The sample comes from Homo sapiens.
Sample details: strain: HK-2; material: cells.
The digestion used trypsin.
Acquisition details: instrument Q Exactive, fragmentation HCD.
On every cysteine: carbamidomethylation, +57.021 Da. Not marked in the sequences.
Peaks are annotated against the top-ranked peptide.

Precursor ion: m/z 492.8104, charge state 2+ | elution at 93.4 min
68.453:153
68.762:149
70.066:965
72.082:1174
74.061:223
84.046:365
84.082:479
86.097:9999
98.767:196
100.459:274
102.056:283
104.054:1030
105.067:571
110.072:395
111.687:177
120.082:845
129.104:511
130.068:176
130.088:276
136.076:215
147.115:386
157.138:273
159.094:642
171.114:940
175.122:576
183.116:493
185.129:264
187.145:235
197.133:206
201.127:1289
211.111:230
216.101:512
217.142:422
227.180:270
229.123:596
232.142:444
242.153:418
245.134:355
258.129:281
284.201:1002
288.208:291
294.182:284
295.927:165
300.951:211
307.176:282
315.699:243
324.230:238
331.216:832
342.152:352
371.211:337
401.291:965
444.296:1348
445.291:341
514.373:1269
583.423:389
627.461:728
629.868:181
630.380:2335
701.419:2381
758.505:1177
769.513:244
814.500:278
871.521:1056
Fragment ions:
y1	175.12
y2	232.14
y3	331.22
y4	444.30
y5	630.38
y5^2	315.70
y6	701.42
y7	814.50
y8	871.52
b2	171.11
b3	284.20
y5-NH3^2	307.18
int. LA	185.13
int. GLA	242.15
int. LAW	371.21
immonium V	72.08
immonium L/I	86.10
immonium W	159.09
Peptide: LGLAWIVGR
How sure: high, 99%
Competing matches: none in contention
Modified residues: none
Elemental formula: C47H77N13O10
Monoisotopic mass: 983.5916 Da
Precursor mass error: +14.8 ppm
Bonds covered: 8 of 8
Residues whose order the peaks leave open: none